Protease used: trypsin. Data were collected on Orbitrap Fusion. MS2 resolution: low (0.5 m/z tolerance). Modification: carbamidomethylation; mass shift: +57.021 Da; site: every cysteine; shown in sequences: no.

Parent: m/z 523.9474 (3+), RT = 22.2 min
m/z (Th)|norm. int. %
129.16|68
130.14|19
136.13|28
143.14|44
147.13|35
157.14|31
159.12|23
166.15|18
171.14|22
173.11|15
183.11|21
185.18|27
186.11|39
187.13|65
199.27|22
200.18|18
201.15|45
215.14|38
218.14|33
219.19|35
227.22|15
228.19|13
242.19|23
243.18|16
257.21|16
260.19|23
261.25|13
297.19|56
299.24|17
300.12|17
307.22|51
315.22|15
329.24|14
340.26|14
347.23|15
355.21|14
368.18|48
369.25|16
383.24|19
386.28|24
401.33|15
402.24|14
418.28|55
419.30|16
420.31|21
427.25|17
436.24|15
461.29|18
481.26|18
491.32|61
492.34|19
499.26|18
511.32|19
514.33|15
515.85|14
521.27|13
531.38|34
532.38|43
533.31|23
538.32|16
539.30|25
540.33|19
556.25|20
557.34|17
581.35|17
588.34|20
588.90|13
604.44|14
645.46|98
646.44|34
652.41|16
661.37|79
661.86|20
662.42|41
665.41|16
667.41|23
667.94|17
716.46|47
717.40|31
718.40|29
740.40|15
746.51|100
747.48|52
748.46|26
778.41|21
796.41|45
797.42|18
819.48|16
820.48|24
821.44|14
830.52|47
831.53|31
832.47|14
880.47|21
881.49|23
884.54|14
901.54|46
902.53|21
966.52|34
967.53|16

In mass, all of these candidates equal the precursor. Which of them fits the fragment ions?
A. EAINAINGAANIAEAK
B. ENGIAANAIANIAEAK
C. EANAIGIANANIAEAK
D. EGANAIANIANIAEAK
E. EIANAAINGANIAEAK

The answer is C, EANAIGIANANIAEAK. Match counts for b and y ions: 9 for A, 8 for B, 15 for C, 9 for D and 10 for E.

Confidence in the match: very high
Fragment matches: y_1 = 147.13, y_2 = 218.14, y_3 = 347.23, y_4 = 418.28, y_5 = 531.38, y_6 = 645.46, y_7 = 716.46, y_8 = 830.52, y_9 = 901.54, b_2 = 201.15, b_3 = 315.22, b_4 = 386.28, b_5 = 499.26, b_6 = 556.25, b_8 = 740.40, y_1-H2O = 129.16, y_3-H2O = 329.24, y_5-NH3 = 514.33, b_2-H2O = 183.11, b_3-H2O = 297.19, b_4-H2O = 368.18, b_5-H2O = 481.26, b_6-H2O = 538.32, b_6-NH3 = 539.30, b_7-NH3 = 652.41, a_2 = 173.11, b_4-H2O iso1 = 369.25, y_4 iso1 = 419.30, y_6 iso1 = 646.44, y_8 iso1 = 831.53, y_9 iso1 = 902.53